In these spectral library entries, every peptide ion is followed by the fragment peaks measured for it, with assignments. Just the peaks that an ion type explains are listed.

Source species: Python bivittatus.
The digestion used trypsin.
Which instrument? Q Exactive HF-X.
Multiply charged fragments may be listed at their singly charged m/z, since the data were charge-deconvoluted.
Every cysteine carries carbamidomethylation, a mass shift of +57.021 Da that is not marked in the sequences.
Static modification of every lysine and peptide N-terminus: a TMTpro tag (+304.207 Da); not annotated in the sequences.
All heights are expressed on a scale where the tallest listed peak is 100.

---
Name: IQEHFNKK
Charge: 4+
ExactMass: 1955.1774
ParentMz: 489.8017
Mz: [1956.184, 1520.879, 1281.794, 1144.734, 997.664, 959.528, 883.624, 812.458, 784.464, 675.400, 647.404, 546.357, 451.320, 418.299, 390.304, 305.214, 120.081, 110.072]
intensity: [29, 5, 16, 38, 31, 5, 6, 25, 20, 56, 13, 27, 25, 32, 8, 27, 13, 100]
assignment: ["p", "y(7)-18", "y(5)", "y(4)", "y(3)", "b(5)", "y(2)", "b(4)", "a(4)", "b(3)", "a(3)", "b(2)", "y(1)", "b(1)", "a(1)", "tag ion", "imm. F", "imm. H"]
Assignment confidence: 99%

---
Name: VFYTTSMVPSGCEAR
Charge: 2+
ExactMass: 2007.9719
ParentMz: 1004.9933
Mz: [1763.837, 1458.635, 1295.571, 1233.650, 1194.524, 1134.582, 1116.571, 1106.585, 1093.475, 986.536, 985.529, 916.510, 898.500, 875.404, 815.461, 776.335, 759.308, 714.414, 686.420, 602.225, 592.250, 551.351, 531.187, 523.357, 404.283, 376.288, 305.214, 246.156, 175.119]
intensity: [4, 38, 39, 29, 25, 17, 16, 4, 18, 4, 4, 7, 5, 14, 13, 59, 17, 22, 8, 4, 5, 35, 4, 5, 100, 39, 27, 21, 24]
assignment: ["b(13)", "y(13)", "y(12)", "b(8)", "y(11)", "b(7)", "b(7)-18", "a(7)", "y(10)", "b(6)-18 M+1", "b(6)-18", "b(5)", "b(5)-18", "y(8)", "b(4)", "y(7)", "y(7)-17", "b(3)", "a(3)", "internal PSGCEA", "y(5)", "b(2)", "internal PSGCE", "a(2)", "b(1)", "a(1)", "tag ion", "y(2)", "y(1)"]
Assignment confidence: 99%

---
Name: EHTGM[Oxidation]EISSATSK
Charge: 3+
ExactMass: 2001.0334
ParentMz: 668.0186
Mz: [1345.637, 1274.600, 1205.578, 1187.568, 1118.546, 1100.536, 1090.551, 1054.547, 1005.462, 997.584, 987.452, 977.467, 941.464, 884.500, 876.419, 866.491, 858.408, 812.421, 797.468, 779.458, 729.384, 711.373, 710.436, 672.363, 654.352, 639.400, 571.317, 543.321, 538.352, 451.320, 435.154, 434.257, 334.107, 305.214, 277.085, 205.064, 110.072]
intensity: [4, 8, 7, 17, 22, 4, 26, 14, 100, 5, 11, 27, 41, 45, 42, 8, 5, 21, 21, 4, 27, 12, 20, 16, 4, 41, 24, 7, 36, 21, 3, 10, 3, 5, 3, 3, 5]
assignment: ["b(10)-18", "b(9)-18", "b(8)", "b(8)-18", "b(7)", "b(7)-18", "a(7)", "b(7)-64", "b(6)", "y(7)", "b(6)-18", "a(6)", "b(6)-64", "y(6)", "b(5)", "y(6)-18", "b(5)-18", "b(5)-64", "y(5)", "y(5)-18", "b(4)", "b(4)-18", "y(4)", "b(3)", "b(3)-18", "y(3)", "b(2)", "a(2)", "y(2)", "y(1)", "internal TGM[Oxidation]E", "b(1)", "internal GM[Oxidation]E", "tag ion", "internal M[Oxidation]E", "internal GM[Oxidation]", "imm. H"]
Assignment confidence: 99%

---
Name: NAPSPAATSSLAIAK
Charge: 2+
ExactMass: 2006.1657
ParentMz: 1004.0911
Mz: [1485.824, 1372.739, 1333.803, 1301.703, 1283.692, 1188.618, 1170.606, 1165.710, 1101.585, 1094.674, 1014.552, 994.630, 993.625, 913.506, 842.469, 819.563, 706.478, 674.379, 646.384, 635.442, 587.348, 522.357, 490.294, 462.300, 451.320, 419.257, 391.262, 305.214]
intensity: [32, 35, 38, 17, 25, 13, 15, 17, 7, 22, 25, 10, 10, 32, 20, 11, 39, 52, 10, 41, 6, 80, 100, 28, 65, 73, 6, 26]
assignment: ["b(13)", "b(12)", "y(11)", "b(11)", "b(11)-18", "b(10)", "b(10)-18", "y(9)", "b(9)", "y(8)", "b(8)", "y(7) M+1", "y(7)", "b(7)", "b(6)", "y(5)", "y(4)", "b(4)", "a(4)", "y(3)", "b(3)", "y(2)", "b(2)", "a(2)", "y(1)", "b(1)", "a(1)", "tag ion"]
Assignment confidence: 99%